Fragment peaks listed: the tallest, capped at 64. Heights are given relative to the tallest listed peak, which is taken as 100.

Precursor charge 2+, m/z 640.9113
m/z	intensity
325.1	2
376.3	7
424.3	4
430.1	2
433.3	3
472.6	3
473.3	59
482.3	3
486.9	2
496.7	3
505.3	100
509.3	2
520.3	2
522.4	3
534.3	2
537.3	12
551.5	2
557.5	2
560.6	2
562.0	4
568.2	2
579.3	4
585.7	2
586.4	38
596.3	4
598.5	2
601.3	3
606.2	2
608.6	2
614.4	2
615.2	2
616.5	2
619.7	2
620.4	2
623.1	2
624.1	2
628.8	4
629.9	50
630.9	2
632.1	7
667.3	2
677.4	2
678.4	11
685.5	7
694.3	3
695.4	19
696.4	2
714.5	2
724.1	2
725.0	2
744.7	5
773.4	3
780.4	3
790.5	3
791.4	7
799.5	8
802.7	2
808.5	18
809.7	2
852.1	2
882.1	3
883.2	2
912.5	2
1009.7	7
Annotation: y1 +K(+229.16) at 376.3 | y2 +P at 473.3 | y3 +L at 586.4 | y4 +V at 685.5 | y5 +N at 799.5 | y7 +PL at 1009.7 | y7^2 at 505.3 | b5 at 482.3 | b6 +N at 596.3 | b7 +V at 695.4 | b8 +L at 808.5 | b6-17 at 579.3 | b7-17 at 678.4 | b8-18 at 790.5 | b8-17 at 791.4 | b7 iso1 at 696.4
Sequence: TGIPLNVLPK(+229.16)
Conf.: confident
Modified residues: a TMT 6/10/11-plex tag on K10
Formula: C57[13C]4H106N13[15N]O15
Calculated mass: 1279.8067 Da
Mass error: +1.1 ppm
Explained intensity: 63%
From protein: Protein LTV1 homolog (LTV1, Q96GA3)
Position in protein: 382-391
Precursor neutral mass: 1279.808 Da

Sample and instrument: The origin of the sample is Homo sapiens. The sample: run type: fraction series; strain: Jurkat; material: cells; health: T-cell acute lymphoblastic leukemia cell line; time: 4 hours; tmt channels: vehicle (DMSO) x3, ALV1 1 µM, ALV2 1 µM; fraction: 4. Digestion was done with trypsin. Spectra were acquired by CID fragmentation; the instrument was Orbitrap Fusion Lumos. Expect fragment mass errors of up to 0.5 m/z.